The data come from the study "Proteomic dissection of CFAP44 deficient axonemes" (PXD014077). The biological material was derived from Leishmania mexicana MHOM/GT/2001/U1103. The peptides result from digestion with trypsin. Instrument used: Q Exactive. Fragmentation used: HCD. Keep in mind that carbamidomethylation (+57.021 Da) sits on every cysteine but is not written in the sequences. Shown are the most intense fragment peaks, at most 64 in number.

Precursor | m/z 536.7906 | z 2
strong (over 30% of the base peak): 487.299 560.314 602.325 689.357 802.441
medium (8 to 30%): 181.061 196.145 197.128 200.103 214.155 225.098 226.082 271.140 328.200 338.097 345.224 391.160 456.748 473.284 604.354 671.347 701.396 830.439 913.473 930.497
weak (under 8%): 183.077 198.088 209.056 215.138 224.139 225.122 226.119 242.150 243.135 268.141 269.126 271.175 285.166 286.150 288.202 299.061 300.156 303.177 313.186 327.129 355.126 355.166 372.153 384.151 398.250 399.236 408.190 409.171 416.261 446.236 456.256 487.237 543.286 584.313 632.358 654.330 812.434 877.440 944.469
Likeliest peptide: AAQLESQGLR
Confidence: confident, 99%
Modified residues: none | Calculated monoisotopic mass: 1071.5673 Da | Explained intensity: 61% | Cleavages seen: 7 of 9 | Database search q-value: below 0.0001 | Organism: Leishmania mexicana | Precursor neutral mass: 1071.567 Da
Fragment annotation:
- y7+, 802.441
- y6+, 689.357
- y5+, 560.314
- b3+, 271.140
- y8+, 930.497
- y8-NH3+, 913.473
- y3+, 345.224
- y8-H2O++, 456.748
- int. AQ, 200.103
- y6-H2O+, 671.347
- y4+, 473.284
- int. QL-CO, 214.155
- y3-NH3+, 328.200
- int. LE-H2O, 225.122
- y5-NH3+, 543.286
- int. QL, 242.150
- y4-NH3+, 456.256
- y2-NH3+, 271.175
- int. LE, 243.135
- int. LE-CO, 215.138
- y2+, 288.202
- int. AQL, 313.186
Probably co-isolated: QNEVDALQR, 2+, precursor 536.77. Ions: y2+ 303.177, b3+ 372.153, y3+ 416.261, y4+ 487.299, y5+ 602.325, y6+ 701.396, y7+ 830.439